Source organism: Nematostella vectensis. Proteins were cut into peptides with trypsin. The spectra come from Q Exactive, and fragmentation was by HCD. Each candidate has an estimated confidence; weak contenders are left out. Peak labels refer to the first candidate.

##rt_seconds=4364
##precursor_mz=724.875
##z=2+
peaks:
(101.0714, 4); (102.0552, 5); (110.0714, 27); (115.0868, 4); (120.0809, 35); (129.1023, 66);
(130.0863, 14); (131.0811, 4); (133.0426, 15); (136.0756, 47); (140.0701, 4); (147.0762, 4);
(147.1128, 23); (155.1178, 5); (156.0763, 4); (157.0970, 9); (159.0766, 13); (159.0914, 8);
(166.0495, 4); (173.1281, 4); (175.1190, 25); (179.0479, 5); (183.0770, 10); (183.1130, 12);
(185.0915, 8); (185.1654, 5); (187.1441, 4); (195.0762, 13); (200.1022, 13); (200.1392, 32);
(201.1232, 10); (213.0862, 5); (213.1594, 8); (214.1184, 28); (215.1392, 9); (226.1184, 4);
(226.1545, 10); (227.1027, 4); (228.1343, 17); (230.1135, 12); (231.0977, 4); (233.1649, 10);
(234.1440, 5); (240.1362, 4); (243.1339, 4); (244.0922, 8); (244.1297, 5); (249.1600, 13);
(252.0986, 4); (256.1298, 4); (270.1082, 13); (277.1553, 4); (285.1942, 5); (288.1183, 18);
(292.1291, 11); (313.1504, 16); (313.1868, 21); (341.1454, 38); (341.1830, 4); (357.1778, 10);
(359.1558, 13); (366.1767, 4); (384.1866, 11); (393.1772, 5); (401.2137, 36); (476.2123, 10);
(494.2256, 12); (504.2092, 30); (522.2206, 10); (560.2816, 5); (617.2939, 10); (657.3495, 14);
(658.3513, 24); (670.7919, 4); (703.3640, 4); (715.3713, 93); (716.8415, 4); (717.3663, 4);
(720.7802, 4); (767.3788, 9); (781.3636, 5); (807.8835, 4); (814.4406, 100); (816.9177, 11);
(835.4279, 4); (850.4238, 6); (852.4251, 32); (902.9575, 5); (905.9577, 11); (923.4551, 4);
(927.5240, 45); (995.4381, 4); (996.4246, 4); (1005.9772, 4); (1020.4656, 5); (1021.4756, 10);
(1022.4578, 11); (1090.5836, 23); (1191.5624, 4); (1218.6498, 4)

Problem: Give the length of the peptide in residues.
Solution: 14 residues in total.

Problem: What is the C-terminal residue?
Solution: R = arginine.

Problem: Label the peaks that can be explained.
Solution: 175.1190: y1 +R, 401.2137: y3 +PE, 658.3513: y6 +GSI, 715.3713: y7 +G, 814.4406: y8 +V, 927.5240: y9 +I, 1090.5836: y10 +Y, 1218.6498: y12 +GA, 231.0977: b2 +ET, 288.1183: b3 +G, 359.1558: b4 +A, 522.2206: b5 +Y, 384.1866: y3-NH3, 213.0862: b2-H2O, 270.1082: b3-H2O, 341.1454: b4-H2O, 504.2092: b5-H2O, 617.2939: b6-H2O, 102.0552: a1, 494.2256: a5, 129.1023: int VG-CO, 131.0811: int TG-CO, 157.0970: int VG, 159.0766: int TG, 173.1281: int SI-CO, 183.1130: int SI-H2O, 185.1654: int IV-CO, 201.1232: int SI, 213.1594: int IV, 214.1184: int VGG, 227.1027: int PE, 230.1135: int TGA, 249.1600: int YI-CO, 277.1553: int YI, 292.1291: int GAY, 393.1772: int TGAY, 136.0756: immonium Y

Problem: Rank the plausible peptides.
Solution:
1. ETGAYIVGGSIPER (0.99)

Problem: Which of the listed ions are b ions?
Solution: b2, b3, b4 and b5.

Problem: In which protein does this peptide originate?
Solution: omega-amidase (NEMVEDRAFT_v1g139747, A7T002), residues 79 to 92 (other genes whose proteins hold it: 1).

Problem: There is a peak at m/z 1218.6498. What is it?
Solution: The signal at m/z 1218.6498 corresponds to y12, namely the last 12 residues (GAYIVGGSIPER), charge 1+.

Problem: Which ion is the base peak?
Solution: m/z 814.4406 = y8; the last 8 residues (VGGSIPER), charge 1+.